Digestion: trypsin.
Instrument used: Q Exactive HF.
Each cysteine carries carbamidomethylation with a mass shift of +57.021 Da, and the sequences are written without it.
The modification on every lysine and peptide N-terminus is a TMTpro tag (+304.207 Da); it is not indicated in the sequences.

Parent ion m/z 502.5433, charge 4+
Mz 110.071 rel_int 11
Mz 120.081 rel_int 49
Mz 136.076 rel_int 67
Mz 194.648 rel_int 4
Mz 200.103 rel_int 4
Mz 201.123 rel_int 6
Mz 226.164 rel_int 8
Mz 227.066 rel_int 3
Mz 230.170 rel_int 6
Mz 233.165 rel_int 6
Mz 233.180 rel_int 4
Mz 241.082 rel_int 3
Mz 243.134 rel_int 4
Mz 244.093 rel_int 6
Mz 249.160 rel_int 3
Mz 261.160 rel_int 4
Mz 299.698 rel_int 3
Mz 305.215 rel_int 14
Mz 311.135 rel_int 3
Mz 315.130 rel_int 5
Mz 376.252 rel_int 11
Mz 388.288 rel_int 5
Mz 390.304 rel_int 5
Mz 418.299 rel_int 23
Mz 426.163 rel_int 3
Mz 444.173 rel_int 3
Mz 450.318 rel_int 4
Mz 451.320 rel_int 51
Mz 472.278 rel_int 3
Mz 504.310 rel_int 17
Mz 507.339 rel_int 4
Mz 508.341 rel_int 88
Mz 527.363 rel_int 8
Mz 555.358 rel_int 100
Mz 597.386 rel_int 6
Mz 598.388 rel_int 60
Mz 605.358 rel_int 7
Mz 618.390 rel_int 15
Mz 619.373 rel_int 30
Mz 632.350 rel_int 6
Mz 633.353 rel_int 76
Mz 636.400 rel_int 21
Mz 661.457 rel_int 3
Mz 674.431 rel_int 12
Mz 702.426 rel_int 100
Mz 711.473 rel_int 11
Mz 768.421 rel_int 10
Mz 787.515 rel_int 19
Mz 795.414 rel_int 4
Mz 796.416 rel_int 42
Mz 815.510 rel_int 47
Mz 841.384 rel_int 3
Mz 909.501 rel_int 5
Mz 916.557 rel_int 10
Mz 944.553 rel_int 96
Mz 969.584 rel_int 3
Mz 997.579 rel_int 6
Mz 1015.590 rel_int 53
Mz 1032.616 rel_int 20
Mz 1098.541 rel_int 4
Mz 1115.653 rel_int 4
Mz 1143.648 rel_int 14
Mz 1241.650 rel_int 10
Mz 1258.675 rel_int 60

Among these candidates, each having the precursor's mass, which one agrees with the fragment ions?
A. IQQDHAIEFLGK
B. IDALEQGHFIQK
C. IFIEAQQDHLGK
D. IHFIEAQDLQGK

Candidate D. Matched ions (b and y): 4 for A, 3 for B, 4 for C and 12 for D.

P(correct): 99%
Peaks accounted for: 702.426 b3+; 555.358 b2+; 944.553 b5+; 508.341 y2+; 1258.675 b8+; 1015.590 b6+; 451.320 y1+; 120.081 Imm-F; 815.510 b4+; 619.373 y3-NH3+; 418.299 b1+; 636.400 y3+; 787.515 a4+; 618.390 y3-H2O+; 1143.648 b7+; 305.215 whole tag; 674.431 a3+; 110.071 Imm-H; 916.557 a5+; 1241.650 b8-NH3+; 527.363 a2+; 226.164 y1++; 244.093 int. QD; 233.165 int. FI-CO; 997.579 b6-H2O+; 315.130 int. AQD; 390.304 a1+; 200.103 int. AQ; 261.160 int. FI; 1115.653 a7+; 243.134 int. IE; 444.173 int. EAQD